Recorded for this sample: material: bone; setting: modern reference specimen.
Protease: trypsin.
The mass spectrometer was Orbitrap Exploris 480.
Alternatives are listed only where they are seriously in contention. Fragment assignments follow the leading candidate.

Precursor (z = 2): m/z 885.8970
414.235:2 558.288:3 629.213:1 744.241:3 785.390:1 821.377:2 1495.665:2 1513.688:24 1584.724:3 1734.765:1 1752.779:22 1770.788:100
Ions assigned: y4 414.235, y6 558.288, y16 1513.688, y17 1584.724, y18++ 821.377, y16-H2O 1495.665, p 1770.788
Call: EGAP[+15.9949]GAEGSP[+15.9949]GRDGSP[+15.9949]GPK
Assignment confidence: speculative
Close rivals: none close
Neutral mass: 1769.779 Da